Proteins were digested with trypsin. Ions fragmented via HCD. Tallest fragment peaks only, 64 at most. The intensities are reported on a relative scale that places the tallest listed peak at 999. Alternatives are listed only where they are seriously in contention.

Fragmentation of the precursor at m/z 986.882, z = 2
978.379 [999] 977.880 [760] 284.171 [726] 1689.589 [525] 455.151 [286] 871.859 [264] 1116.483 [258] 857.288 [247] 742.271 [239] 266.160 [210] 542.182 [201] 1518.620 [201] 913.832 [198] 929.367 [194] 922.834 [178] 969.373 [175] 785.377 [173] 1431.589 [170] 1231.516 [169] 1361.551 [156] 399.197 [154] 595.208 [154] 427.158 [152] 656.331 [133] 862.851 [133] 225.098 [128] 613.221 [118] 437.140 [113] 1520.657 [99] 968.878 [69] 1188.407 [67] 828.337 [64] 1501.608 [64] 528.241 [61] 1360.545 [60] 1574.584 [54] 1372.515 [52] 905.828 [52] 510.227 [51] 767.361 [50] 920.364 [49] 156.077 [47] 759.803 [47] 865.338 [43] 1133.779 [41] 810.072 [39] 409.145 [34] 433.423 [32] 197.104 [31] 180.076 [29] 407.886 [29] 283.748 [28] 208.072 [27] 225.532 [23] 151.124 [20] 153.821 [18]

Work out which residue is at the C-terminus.
Lysine, i.e. K.

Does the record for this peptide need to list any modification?
No.

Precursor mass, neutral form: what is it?
Multiplying (m/z − 1.00728) by 2 gives a neutral mass of 1971.749 Da.

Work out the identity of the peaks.
284.171: y2; 399.197: y3; 528.241: y4; 656.331: y5; 785.377: y6; 1116.483: y9; 1231.516: y10; 1360.545: y11; 1431.589: y12; 1518.620: y13; 759.803: y13 2+; 828.337: y14 2+; 871.859: y15 2+; 929.367: y16 2+; 455.151: b4; 542.182: b5; 613.221: b6; 742.271: b7; 857.288: b8; 1188.407: b11; 1574.584: b14; 1689.589: b15; 913.832: b16 2+; 266.160: y2-H2O; 510.227: y4-H2O; 767.361: y6-H2O; 1501.608: y13-NH3; 862.851: y15-H2O 2+; 920.364: y16-H2O 2+; 437.140: b4-H2O; 595.208: b6-H2O; 427.158: a4; 977.880: p-H2O 2+; 978.379: p-NH3 2+; 197.104: SH-CO internal; 225.098: SH internal

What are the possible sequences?
DDSHSAEDSEDEKEDHK
Chance of being right: 90%

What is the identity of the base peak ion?
The peak at m/z 978.379 is p-NH3 2+: the whole peptide after loss of ammonia.

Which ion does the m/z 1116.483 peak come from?
The peak at m/z 1116.483 belongs to y9, i.e. the last 9 residues (SEDEKEDHK), charge 1+.

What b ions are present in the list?
b4, b5, b6, b7, b8, b11, b14, b15 and b16.

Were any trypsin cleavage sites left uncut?
Uncut after K13; total 1.